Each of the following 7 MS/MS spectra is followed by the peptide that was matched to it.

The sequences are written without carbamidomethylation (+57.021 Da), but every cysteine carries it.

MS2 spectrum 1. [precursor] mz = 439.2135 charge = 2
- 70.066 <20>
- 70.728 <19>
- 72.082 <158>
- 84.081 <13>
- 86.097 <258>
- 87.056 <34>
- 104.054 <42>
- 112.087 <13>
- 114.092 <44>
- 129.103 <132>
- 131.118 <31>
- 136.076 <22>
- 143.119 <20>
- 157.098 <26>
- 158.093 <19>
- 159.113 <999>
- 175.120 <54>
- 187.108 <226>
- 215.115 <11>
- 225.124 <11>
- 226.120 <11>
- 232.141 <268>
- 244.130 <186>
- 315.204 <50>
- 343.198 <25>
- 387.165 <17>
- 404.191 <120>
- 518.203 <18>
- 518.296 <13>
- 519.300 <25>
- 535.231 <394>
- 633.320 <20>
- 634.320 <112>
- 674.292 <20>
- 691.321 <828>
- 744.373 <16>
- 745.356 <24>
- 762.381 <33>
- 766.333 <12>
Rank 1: SVGVMGDGR - 0.99
Chemical formula: C34H60N12O13S; Calculated mass: 876.4124 Da; Backbone bonds with an ion: 6 of 8; Order taken from the database: S1-V2, G6-D7
Fragment assignments: imm(V) (72.082), imm(M) (104.054), imm(R-NH3) (112.087), int. VG-CO (129.103), int. VG (157.098), y1-NH3 (158.093), a2 (159.113), y1 (175.120), b2 (187.108), y2-NH3 (215.115), b3-H2O (226.120), y2 (232.141), b3 (244.130), a4 (315.204), b4 (343.198), y4-NH3 (387.165), y4 (404.191), y5-NH3 (518.203), y5 (535.231), y7-NH3 (674.292), y7 (691.321)

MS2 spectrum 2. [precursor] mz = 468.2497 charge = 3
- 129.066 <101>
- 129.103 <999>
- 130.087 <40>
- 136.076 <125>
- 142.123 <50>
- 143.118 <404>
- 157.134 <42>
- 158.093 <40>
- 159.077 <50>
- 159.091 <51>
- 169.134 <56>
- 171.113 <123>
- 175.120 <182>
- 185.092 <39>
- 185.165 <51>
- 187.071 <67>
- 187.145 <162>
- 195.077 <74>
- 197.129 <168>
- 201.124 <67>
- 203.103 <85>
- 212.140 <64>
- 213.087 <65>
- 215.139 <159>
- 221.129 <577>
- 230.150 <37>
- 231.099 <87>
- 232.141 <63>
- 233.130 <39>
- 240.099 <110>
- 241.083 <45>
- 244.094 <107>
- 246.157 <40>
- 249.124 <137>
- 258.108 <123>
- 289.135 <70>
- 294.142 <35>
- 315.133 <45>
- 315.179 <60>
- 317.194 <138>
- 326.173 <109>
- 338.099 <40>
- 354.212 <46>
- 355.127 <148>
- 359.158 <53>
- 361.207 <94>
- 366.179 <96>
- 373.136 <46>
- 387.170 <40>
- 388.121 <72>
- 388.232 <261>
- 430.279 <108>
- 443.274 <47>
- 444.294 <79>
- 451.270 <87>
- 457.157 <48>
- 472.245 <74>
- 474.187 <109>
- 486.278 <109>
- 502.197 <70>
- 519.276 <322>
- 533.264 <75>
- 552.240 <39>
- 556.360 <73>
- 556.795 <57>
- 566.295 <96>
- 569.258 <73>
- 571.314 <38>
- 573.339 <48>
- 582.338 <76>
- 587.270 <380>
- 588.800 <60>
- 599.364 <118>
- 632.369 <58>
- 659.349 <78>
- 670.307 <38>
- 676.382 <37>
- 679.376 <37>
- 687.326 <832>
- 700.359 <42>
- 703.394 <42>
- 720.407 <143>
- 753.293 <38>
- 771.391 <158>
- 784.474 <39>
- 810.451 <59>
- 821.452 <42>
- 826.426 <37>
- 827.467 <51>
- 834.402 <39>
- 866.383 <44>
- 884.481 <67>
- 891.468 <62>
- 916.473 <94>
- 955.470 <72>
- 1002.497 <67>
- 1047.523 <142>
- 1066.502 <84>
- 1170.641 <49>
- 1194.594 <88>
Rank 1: KAEEIEALMAAAR - 0.90
Chemical formula: C59H103N17O20S; Calculated mass: 1401.7286 Da; Backbone bonds with an ion: 8 of 12; Order taken from the database: K1-I5
Fragment assignments: y1-NH3 (158.093), y1 (175.120), y2 (246.157), y3 (317.194), y4 (388.232), y5 (519.276), b5 (571.314), b6 (700.359), y7 (703.394), b7 (771.391), b8 (884.481)

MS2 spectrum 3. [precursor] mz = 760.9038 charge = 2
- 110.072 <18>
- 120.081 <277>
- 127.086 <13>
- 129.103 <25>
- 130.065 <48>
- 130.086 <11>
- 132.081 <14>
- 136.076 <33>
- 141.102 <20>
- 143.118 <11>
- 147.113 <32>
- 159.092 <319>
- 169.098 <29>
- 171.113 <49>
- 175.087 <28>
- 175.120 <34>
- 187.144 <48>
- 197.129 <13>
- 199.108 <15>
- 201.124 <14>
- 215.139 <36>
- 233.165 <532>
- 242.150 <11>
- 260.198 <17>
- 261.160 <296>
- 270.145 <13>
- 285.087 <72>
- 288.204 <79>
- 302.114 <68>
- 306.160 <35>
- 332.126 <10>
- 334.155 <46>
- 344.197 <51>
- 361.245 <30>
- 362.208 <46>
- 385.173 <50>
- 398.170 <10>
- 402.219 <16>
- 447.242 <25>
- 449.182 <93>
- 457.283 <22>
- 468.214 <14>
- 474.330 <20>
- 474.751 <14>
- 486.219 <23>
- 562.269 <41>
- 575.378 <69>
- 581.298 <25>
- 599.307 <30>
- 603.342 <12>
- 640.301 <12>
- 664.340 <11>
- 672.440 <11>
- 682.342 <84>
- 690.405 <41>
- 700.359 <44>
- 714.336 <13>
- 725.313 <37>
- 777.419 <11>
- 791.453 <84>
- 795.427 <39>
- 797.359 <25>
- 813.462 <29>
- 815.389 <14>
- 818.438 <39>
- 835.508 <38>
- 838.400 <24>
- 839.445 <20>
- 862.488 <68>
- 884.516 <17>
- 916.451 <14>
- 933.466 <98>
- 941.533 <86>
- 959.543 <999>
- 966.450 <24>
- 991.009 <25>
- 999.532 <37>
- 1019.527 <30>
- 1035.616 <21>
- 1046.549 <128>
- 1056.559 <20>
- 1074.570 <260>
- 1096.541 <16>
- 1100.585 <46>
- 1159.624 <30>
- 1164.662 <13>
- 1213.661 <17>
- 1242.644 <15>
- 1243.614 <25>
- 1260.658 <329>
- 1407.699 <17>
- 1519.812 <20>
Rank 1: IFWDPATDTLTIK - 0.99
Chemical formula: C72H109N15O21; Calculated mass: 1519.7922 Da; Backbone bonds with an ion: 11 of 12; Order taken from the database: I1-F2
Fragment assignments: imm(F) (120.081), y1-H2O (129.103), y1-NH3 (130.086), int. PA-CO (141.102), y1 (147.113), imm(W) (159.092), int. PA (169.098), int. TL-CO (187.144), int. TL-H2O (197.129), int. TL (215.139), a2 (233.165), y2 (260.198), b2 (261.160), int. PAT (270.145), int. WD (302.114), int. FW-CO (306.160), int. FW (334.155), y3 (361.245), int. DPAT (385.173), b3 (447.242), int. FWD (449.182), y4 (474.330), int. PATDT (486.219), b4 (562.269), y5 (575.378), int. PATDTL (599.307), y6 (690.405), y7 (791.453), y8 (862.488), y9-H2O (941.533), y9 (959.543), y10-H2O (1056.559), y10 (1074.570), y11-H2O (1242.644), y11 (1260.658)

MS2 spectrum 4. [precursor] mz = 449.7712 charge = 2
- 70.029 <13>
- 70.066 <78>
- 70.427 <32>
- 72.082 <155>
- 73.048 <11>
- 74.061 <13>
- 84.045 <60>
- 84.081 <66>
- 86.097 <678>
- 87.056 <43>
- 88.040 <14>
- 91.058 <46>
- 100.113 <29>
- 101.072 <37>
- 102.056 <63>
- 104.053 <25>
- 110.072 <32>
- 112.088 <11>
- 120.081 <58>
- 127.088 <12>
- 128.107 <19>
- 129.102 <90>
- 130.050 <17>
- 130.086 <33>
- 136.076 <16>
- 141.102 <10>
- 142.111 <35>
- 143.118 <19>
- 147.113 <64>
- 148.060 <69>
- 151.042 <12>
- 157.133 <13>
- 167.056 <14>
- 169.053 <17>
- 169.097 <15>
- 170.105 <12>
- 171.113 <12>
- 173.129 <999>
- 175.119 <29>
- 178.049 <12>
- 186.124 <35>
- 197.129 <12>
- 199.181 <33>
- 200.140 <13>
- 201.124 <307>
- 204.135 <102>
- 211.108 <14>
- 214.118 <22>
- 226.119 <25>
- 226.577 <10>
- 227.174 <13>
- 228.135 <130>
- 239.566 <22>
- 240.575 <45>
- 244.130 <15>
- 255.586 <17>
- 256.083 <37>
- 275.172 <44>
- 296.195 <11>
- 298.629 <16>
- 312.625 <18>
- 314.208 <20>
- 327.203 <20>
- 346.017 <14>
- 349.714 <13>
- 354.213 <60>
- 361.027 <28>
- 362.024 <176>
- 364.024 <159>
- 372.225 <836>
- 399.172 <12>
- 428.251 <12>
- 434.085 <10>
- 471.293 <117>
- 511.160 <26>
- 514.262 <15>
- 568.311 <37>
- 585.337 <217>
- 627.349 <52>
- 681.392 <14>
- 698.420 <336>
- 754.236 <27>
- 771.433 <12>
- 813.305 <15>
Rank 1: SLLNVPAGK - 0.99
Chemical formula: C40H71N11O12; Calculated mass: 897.5284 Da; Backbone bonds with an ion: 7 of 8; Order taken from the database: S1-L2
Fragment assignments: imm(P) (70.066), imm(V) (72.082), imm(K-NH3) (84.081), imm(L/I) (86.097), imm(N) (87.056), y1-H2O (129.102), y1-NH3 (130.086), int. PA-CO (141.102), y1 (147.113), int. PA (169.097), a2 (173.129), y2-H2O (186.124), int. VP (197.129), int. LL-CO (199.181), int. LN-CO (200.140), b2 (201.124), y2 (204.135), int. NV (214.118), int. PAG (226.119), int. LL (227.174), int. LN (228.135), y3 (275.172), b3-H2O (296.195), b3 (314.208), int. LNV (327.203), y7(2+) (349.714), y4-H2O (354.213), y4 (372.225), b4 (428.251), y5 (471.293), y6-NH3 (568.311), y6 (585.337), y7-NH3 (681.392), y7 (698.420)

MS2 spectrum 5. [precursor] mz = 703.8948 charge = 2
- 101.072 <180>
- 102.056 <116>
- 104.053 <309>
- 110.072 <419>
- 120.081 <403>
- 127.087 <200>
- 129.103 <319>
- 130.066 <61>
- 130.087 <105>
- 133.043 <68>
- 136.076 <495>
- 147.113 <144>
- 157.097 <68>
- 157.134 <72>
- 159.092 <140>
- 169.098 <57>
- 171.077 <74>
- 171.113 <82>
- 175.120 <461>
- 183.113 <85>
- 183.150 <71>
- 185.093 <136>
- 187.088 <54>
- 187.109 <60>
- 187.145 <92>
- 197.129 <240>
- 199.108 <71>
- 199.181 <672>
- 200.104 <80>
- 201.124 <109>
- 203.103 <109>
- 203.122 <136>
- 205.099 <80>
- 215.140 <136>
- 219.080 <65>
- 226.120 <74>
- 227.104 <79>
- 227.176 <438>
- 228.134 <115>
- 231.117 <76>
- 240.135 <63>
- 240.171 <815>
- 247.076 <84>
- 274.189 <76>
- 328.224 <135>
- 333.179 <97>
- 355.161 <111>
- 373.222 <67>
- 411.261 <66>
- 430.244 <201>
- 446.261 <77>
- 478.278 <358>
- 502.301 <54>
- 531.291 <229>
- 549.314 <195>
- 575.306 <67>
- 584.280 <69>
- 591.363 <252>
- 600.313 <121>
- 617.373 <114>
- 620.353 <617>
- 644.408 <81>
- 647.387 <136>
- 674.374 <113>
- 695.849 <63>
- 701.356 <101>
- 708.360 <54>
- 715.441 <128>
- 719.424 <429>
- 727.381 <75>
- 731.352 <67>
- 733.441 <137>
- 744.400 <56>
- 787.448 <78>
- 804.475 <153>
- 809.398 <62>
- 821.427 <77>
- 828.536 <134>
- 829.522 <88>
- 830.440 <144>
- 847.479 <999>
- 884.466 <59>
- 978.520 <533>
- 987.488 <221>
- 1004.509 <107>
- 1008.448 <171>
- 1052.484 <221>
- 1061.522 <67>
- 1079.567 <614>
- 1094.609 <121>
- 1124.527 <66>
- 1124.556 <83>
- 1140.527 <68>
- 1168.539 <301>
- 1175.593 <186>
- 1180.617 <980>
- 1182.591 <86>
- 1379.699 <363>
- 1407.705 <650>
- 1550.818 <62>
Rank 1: LLTTMQQLGFVR - 0.99
Chemical formula: C63H107N17O17S; Calculated mass: 1405.7752 Da; Backbone bonds with an ion: 9 of 11; Order taken from the database: G9-F10
Fragment assignments: imm(Q) (101.072), imm(M) (104.053), imm(F) (120.081), y1 (175.120), a2 (199.181), b2 (227.176), y2 (274.189), b3 (328.224), b4-H2O (411.261), y4 (478.278), y5 (591.363), y6 (719.424), y7 (847.479), y8 (978.520), y9 (1079.567), y10 (1180.617)

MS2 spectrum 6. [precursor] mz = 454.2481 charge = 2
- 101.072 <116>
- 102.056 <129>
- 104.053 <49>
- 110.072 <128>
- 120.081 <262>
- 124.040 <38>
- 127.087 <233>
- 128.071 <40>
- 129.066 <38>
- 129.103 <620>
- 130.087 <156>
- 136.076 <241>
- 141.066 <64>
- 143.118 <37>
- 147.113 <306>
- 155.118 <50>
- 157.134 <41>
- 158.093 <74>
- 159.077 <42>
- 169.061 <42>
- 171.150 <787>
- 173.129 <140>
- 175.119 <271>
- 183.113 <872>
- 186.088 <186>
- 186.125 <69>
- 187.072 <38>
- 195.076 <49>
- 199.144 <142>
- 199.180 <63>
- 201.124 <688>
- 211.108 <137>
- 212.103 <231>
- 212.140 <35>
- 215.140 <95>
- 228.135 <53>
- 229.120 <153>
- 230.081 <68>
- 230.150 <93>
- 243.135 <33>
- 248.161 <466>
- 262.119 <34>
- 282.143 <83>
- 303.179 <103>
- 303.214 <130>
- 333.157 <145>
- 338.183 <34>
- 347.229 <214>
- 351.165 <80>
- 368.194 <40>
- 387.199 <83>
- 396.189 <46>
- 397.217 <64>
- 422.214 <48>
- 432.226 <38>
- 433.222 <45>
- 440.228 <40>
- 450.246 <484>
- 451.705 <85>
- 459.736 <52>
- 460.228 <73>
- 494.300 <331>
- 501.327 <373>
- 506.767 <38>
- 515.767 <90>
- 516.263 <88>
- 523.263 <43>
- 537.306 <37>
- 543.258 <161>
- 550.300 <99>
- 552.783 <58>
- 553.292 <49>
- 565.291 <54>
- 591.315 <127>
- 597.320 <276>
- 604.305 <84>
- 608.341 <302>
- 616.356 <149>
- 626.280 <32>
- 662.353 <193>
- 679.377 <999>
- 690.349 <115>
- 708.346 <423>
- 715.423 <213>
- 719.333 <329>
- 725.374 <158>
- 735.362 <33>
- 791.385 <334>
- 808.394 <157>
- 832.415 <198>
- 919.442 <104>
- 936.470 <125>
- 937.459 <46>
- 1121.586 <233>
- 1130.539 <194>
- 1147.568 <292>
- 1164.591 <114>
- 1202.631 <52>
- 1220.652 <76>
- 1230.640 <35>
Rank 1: EVANFVTK - 0.99
Chemical formula: C41H66N10O13; Calculated mass: 906.4811 Da; Backbone bonds with an ion: 6 of 7; Order taken from the database: E1-V2
Fragment assignments: a1 (102.056), imm(F) (120.081), y1-H2O (129.103), y1-NH3 (130.087), y1 (147.113), a2 (201.124), b2-H2O (211.108), b2 (229.120), y2-H2O (230.150), y2 (248.161), b3-H2O (282.143), int. ANF (333.157), y3 (347.229), b4-H2O (396.189), int. VANF (432.226), y4 (494.300), b5-H2O (543.258), y5-NH3 (591.315), y5 (608.341), y6-NH3 (662.353), y6 (679.377)

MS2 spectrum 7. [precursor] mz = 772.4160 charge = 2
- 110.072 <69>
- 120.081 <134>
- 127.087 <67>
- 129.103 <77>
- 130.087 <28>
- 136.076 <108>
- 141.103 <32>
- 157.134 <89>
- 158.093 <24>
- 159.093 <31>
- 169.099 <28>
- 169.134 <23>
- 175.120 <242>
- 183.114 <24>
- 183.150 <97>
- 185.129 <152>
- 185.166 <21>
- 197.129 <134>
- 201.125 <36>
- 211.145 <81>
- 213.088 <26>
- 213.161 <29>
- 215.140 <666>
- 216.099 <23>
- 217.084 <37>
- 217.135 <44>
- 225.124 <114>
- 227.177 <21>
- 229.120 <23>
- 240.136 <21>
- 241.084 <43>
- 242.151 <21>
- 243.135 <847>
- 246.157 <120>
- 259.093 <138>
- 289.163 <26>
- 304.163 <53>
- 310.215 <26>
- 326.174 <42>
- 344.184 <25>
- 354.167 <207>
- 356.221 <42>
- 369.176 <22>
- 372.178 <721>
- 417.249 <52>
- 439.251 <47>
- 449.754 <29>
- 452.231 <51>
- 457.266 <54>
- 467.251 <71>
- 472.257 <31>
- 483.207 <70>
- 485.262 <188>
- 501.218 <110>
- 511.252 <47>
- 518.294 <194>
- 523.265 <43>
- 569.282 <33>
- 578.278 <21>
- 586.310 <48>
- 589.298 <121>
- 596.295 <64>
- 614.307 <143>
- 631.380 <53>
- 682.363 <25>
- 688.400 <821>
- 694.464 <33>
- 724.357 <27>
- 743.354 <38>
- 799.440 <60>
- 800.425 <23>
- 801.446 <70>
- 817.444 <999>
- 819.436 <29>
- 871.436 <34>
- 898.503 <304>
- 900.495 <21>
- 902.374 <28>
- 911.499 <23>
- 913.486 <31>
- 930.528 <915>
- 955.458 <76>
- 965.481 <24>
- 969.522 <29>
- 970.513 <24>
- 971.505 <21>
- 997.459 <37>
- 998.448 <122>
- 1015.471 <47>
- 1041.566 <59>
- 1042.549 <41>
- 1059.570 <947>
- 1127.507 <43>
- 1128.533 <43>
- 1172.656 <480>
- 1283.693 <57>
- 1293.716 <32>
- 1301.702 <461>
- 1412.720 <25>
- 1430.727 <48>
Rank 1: LEELEIEGLTLER - 0.99
Chemical formula: C67H114N16O25; Calculated mass: 1542.8141 Da; Backbone bonds with an ion: 11 of 12; Order taken from the database: L1-E2
Fragment assignments: y1-NH3 (158.093), y1 (175.120), a2 (215.140), b2-H2O (225.124), int. EE-H2O (241.084), b2 (243.135), int. EE (259.093), y2 (304.163), a3 (344.184), b3-H2O (354.167), int. LEI (356.221), b3 (372.178), y3 (417.249), a4 (457.266), b4-H2O (467.251), b4 (485.262), int. EELE (501.218), y4 (518.294), a5 (586.310), b5-H2O (596.295), b5 (614.307), y5 (631.380), y6 (688.400), y7-H2O (799.440), y7-NH3 (800.425), y7 (817.444), y8 (930.528), y9-H2O (1041.566), y9-NH3 (1042.549), y9 (1059.570), y10 (1172.656), y11-H2O (1283.693), y11 (1301.702), y12-H2O (1412.720)

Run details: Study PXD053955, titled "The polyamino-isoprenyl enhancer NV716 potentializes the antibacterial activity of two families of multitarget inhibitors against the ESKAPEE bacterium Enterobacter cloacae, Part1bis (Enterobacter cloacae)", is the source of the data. The sample was sourced from Enterobacter cloacae. Enzyme used for proteolysis: trypsin. Tandem mass spectra were obtained on Q Exactive Plus. The peak lists were processed by MaxQuant, which moves fragments of known charge to their 1+ m/z.